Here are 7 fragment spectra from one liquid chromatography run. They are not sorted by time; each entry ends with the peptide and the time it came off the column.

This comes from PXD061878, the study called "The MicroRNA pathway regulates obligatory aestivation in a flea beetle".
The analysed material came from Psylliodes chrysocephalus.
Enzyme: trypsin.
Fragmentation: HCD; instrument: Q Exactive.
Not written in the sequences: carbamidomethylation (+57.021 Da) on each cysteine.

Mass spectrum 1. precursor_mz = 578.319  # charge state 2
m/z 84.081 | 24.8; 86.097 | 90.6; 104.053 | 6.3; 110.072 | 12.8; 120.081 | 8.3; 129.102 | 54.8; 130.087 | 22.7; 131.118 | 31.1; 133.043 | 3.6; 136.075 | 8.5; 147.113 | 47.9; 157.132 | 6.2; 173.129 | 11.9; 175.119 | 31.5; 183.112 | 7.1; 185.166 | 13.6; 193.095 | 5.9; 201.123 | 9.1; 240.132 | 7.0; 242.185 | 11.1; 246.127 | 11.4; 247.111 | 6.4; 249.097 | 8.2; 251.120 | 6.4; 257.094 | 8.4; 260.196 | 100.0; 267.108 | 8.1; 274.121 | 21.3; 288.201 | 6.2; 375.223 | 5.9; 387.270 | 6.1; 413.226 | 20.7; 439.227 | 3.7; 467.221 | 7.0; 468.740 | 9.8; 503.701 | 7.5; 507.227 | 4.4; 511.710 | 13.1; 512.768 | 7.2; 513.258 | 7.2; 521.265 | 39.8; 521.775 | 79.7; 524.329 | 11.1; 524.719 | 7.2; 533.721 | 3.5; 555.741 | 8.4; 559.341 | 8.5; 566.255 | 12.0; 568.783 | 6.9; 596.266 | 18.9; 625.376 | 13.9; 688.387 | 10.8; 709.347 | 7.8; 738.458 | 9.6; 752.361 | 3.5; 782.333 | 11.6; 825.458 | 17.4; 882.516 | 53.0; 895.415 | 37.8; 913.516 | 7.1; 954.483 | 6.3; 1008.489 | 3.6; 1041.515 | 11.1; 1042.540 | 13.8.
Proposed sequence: LCGSLTHVIR [99%]
Peaks accounted for:
86.097: immonium L/I
110.072: immonium H
133.043: immonium C(cam)
175.119: y1
246.127: a2
274.121: b2
288.201: y2
387.270: y3
439.227: internal SLTH
512.768: y9-H2O²⁺
521.775: y9²⁺
524.329: y4
625.376: y5
738.458: y6
882.516: y8
1042.540: y9
Recorded at 23.8 min

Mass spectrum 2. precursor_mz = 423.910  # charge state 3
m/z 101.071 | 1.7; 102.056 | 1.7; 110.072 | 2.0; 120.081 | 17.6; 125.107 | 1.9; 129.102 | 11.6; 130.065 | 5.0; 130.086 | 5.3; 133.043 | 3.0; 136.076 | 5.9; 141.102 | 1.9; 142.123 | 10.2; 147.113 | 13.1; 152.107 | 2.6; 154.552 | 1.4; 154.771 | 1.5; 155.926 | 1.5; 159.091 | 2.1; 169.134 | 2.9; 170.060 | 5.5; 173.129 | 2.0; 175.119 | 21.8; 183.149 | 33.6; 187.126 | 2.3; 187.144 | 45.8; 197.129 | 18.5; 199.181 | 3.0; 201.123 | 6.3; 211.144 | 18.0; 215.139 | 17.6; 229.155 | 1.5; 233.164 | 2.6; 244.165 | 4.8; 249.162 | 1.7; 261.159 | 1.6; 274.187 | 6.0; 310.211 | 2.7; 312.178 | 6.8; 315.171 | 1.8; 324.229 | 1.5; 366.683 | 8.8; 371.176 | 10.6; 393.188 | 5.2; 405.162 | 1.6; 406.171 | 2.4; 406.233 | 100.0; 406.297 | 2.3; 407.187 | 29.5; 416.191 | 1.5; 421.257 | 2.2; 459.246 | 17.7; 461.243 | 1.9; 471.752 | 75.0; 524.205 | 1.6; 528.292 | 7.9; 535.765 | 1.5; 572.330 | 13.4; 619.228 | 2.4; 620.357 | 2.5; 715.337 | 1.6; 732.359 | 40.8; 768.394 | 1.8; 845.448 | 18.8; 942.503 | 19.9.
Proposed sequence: LTLPLCIFHR [99%]
Peaks accounted for:
110.072: immonium H
120.081: immonium F
133.043: immonium C(cam)
175.119: y1
183.149: internal LP-CO
187.144: a2
197.129: b2-H2O
211.144: internal LP
215.139: b2
233.164: internal IF-CO
261.159: internal IF
310.211: b3-H2O
312.178: y2
324.229: internal LPL
366.683: y5²⁺
371.176: internal PLC
459.246: y3
471.752: y7²⁺
528.292: y8²⁺
572.330: y4
715.337: y5-NH3
732.359: y5
845.448: y6
942.503: y7
Recorded at 56.8 min

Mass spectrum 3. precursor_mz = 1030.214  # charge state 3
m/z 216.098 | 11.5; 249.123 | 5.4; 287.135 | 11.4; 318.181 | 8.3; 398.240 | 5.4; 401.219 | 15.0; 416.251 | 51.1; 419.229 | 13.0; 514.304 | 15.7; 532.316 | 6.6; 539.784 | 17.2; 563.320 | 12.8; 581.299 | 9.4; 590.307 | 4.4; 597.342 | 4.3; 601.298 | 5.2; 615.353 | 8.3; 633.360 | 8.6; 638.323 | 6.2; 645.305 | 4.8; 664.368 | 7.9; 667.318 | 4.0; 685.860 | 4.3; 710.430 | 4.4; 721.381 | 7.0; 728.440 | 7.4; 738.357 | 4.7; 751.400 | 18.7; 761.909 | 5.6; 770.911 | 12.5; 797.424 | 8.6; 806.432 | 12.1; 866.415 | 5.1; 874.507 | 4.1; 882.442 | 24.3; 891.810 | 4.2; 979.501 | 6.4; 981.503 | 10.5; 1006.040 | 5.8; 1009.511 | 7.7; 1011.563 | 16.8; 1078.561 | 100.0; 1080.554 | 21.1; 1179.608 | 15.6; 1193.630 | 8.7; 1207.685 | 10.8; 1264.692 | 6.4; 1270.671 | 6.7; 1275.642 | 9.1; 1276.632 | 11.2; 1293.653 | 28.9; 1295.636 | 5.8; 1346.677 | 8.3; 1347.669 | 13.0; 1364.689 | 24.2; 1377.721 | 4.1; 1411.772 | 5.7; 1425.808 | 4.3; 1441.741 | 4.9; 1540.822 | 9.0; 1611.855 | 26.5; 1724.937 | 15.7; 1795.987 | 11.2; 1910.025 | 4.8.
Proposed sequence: AVFTLTLQHPVGFEAIANTPVMSTFPTAK [99%]
Peaks accounted for:
216.098: internal NT
249.123: internal FT
287.135: internal ANT
318.181: b3
398.240: y4-H2O
401.219: b4-H2O
416.251: y4
419.229: b4
514.304: b5-H2O
532.316: b5
539.784: y10²⁺
563.320: y5
581.299: y11-H2O²⁺
590.307: y11²⁺
601.298: internal PVGFEA
615.353: b6-H2O
633.360: b6
638.323: y12-H2O²⁺
664.368: y6
728.440: b7-H2O
751.400: y7
761.909: b14-H2O²⁺
770.911: b14²⁺
797.424: b15-H2O²⁺
806.432: b15²⁺
874.507: b8
882.442: y8
981.503: y9
1006.040: b19²⁺
1011.563: b9
1078.561: y10
1179.608: y11
1207.685: b11
1275.642: y12-H2O
1276.632: y12-NH3
1293.653: y12
1346.677: y13-H2O
1347.669: y13-NH3
1364.689: y13
1377.721: y26-NH3²⁺
1411.772: b13
1540.822: b14
1611.855: b15
1724.937: b16
1795.987: b17
1910.025: b18
Recorded at 76.6 min

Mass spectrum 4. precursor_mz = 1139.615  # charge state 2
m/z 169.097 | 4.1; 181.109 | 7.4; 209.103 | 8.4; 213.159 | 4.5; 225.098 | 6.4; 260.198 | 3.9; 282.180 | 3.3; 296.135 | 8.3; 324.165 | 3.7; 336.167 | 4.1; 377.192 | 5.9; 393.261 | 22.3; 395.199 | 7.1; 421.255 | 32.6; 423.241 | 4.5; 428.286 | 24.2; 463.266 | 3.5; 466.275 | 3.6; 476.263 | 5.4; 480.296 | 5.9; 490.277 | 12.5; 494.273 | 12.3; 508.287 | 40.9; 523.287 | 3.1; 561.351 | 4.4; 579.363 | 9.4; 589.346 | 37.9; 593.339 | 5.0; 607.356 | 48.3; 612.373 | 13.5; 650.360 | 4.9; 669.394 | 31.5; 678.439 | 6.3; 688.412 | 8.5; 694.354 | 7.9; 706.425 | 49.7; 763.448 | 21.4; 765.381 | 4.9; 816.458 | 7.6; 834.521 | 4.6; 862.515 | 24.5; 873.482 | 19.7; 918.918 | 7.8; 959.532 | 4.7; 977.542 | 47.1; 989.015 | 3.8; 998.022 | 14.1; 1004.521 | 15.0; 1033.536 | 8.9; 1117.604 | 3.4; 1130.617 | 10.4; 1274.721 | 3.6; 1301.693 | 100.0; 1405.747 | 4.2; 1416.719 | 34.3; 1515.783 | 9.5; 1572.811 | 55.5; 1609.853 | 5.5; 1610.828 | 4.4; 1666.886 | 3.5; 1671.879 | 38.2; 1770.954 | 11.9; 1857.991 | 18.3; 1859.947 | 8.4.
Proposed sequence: IVAHSVVGVDPSIMGFGPSPAIK [99%]
Peaks accounted for:
169.097: internal PA
181.109: internal AH-CO
209.103: internal AH
213.159: b2
225.098: internal HS
260.198: y2
282.180: internal PAI
296.135: internal AHS
324.165: internal HSV
393.261: a4
421.255: b4
428.286: y4
480.296: a5
490.277: b5-H2O
508.287: b5
579.363: a6
589.346: b6-H2O
607.356: b6
612.373: y6
669.394: y7
688.412: b7-H2O
706.425: b7
763.448: b8
816.458: y8
834.521: a9
862.515: b9
873.482: y9
959.532: b10-H2O
977.542: b10
989.015: y20-H2O²⁺
998.022: y20²⁺
1004.521: y10
1033.536: y21²⁺
1117.604: y11
1130.617: parent-H2O²⁺
1274.721: b13
1301.693: y13
1405.747: b14
1416.719: y14
1515.783: y15
1572.811: y16
1609.853: b16
1671.879: y17
1770.954: y18
1857.991: y19
Recorded at 60.6 min

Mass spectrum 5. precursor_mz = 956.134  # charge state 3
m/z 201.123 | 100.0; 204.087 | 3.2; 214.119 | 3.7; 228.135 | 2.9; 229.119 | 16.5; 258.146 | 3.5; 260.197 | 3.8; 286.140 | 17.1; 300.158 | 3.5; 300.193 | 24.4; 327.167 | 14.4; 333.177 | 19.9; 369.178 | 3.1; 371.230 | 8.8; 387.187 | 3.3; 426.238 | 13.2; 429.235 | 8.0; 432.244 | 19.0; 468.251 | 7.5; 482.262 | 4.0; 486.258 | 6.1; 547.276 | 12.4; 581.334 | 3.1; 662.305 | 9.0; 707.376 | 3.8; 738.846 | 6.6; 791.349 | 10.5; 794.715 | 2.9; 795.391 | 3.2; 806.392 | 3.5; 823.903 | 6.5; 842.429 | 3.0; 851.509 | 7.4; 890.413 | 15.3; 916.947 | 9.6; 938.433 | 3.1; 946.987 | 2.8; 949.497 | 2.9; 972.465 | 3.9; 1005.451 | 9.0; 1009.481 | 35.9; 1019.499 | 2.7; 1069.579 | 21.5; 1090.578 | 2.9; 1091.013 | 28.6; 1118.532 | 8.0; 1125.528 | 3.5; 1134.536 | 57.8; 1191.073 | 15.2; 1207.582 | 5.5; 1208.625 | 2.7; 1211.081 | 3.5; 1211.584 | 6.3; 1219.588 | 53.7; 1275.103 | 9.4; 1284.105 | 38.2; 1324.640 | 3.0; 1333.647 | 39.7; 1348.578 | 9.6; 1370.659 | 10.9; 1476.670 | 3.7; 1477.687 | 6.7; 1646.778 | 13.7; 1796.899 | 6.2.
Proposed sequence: TVVEGLSYGQSVGLKDDLDVEDDVGEK [99%]
Peaks accounted for:
201.123: b2
229.119: internal VE
258.146: y2-H2O
286.140: internal VEG
300.158: internal EGL
300.193: b3
333.177: y3
387.187: internal EGLS
429.235: b4
432.244: y4
468.251: b5-H2O
486.258: b5
547.276: y5
581.334: b6-H2O
662.305: y6
738.846: y13²⁺
791.349: y7
795.391: y14²⁺
823.903: y15²⁺
890.413: y8
916.947: y17²⁺
972.465: y18-NH3²⁺
1005.451: y9
1009.481: y19²⁺
1091.013: y20²⁺
1118.532: y10
1125.528: y21-H2O²⁺
1134.536: y21²⁺
1191.073: y22²⁺
1211.081: y23-NH3²⁺
1211.584: y23-NH3²⁺+i
1219.588: y23²⁺
1275.103: y24-H2O²⁺
1284.105: y24²⁺
1324.640: y25-H2O²⁺
1333.647: y25²⁺
1348.578: y12
1476.670: y13
1646.778: y15
Recorded at 57.1 min

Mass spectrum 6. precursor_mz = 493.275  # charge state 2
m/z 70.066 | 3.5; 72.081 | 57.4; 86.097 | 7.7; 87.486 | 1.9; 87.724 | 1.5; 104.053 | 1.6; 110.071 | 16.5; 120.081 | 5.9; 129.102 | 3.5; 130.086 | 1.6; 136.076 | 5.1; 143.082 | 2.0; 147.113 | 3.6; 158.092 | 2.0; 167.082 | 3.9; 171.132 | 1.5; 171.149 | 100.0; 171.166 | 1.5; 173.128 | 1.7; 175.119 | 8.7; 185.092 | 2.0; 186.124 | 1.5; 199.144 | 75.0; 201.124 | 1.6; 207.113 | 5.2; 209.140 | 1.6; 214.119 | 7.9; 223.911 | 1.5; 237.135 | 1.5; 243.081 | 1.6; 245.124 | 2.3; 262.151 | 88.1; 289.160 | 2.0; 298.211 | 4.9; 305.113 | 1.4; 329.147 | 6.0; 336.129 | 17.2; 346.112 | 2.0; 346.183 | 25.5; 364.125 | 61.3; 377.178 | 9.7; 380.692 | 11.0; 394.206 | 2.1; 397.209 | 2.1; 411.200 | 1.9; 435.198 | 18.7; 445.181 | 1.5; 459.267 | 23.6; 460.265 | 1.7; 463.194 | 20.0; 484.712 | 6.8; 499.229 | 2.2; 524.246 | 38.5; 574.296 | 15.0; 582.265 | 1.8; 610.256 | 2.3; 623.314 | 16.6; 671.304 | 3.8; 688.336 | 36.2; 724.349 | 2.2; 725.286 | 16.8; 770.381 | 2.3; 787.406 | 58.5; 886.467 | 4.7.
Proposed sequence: VVVNDLGGGR [99%]
Peaks accounted for:
72.081: immonium V
86.097: immonium L/I
158.092: y1-NH3
171.149: a2
175.119: y1
186.124: internal VN-CO
199.144: b2
214.119: internal VN
289.160: y3
298.211: b3
329.147: internal VND
346.183: y4
394.206: y8²⁺
459.267: y5
574.296: y6
671.304: y7-NH3
688.336: y7
770.381: y8-NH3
787.406: y8
886.467: y9
Recorded at 21.1 min

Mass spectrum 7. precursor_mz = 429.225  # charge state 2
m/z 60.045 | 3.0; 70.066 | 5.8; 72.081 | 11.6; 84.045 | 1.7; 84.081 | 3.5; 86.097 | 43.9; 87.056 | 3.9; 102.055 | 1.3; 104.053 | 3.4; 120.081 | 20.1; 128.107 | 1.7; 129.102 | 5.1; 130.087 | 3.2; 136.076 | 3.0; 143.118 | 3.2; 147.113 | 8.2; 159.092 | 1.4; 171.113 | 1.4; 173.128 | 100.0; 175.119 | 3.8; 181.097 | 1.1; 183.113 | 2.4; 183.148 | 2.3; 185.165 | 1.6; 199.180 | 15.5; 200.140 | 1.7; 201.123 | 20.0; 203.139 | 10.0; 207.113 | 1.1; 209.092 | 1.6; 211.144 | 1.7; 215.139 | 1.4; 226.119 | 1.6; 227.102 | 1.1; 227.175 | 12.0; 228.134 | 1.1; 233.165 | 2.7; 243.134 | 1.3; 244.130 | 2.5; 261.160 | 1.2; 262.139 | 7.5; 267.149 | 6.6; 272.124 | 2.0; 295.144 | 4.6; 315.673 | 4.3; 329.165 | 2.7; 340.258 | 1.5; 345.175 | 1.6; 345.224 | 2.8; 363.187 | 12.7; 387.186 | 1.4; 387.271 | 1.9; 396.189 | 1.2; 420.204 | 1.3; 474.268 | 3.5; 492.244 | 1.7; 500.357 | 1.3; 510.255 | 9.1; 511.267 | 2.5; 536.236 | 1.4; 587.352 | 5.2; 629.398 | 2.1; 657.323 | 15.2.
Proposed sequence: SLFFTDK [99%]
Peaks accounted for:
60.045: a1
84.081: immonium K-NH3
86.097: immonium L/I
120.081: immonium F
129.102: y1-H2O
130.087: y1-NH3
147.113: y1
173.128: a2
183.113: b2-H2O
201.123: b2
233.165: internal LF-CO
244.130: y2-H2O
261.160: internal LF
262.139: y2
267.149: internal FF-CO
295.144: internal FF
329.165: y5²⁺
345.175: y3-H2O
363.187: y3
396.189: internal FFT
492.244: y4-H2O
510.255: y4
657.323: y5
Recorded at 37.8 min